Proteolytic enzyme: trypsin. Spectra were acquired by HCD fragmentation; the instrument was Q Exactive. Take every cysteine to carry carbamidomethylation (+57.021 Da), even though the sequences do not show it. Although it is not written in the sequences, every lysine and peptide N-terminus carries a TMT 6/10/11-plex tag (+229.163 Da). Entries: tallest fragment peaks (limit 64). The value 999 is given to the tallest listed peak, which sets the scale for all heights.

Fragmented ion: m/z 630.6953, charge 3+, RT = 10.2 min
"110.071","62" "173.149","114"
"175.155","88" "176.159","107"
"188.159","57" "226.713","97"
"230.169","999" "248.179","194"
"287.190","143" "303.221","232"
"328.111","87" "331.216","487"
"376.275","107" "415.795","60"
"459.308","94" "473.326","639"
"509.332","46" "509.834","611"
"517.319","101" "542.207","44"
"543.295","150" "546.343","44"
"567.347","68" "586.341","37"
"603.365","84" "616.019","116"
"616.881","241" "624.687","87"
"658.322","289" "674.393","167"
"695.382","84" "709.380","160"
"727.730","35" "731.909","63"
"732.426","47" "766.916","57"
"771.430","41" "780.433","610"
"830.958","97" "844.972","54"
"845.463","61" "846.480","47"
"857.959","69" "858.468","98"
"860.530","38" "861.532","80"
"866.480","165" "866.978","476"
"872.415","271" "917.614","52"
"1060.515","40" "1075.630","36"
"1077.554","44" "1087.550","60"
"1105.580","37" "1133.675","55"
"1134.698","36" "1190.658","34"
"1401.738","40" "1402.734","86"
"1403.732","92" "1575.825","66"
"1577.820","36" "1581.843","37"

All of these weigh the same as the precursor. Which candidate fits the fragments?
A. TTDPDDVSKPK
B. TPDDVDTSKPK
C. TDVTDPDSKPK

Pick B, TPDDVDTSKPK. The b and y ion matches total 9 for A, 16 for B and 10 for C.

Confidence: 99%
Annotated peaks:
y1: 376.275
y2: 473.326
y3++: 415.795
y4: 917.614
y4++: 459.308
y5++: 509.834
y6++: 567.347
y7++: 616.881
y8++: 674.393
y9++: 731.909
y10++: 780.433
b1: 331.216
b3: 543.295
b4: 658.322
b6: 872.415
b9++: 709.380
y10-H2O++: 771.430
a1: 303.221
prec-H2O+++: 624.687
PDD internal: 328.111
PDDVD internal: 542.207
TSK internal: 546.343
intact tag: 230.169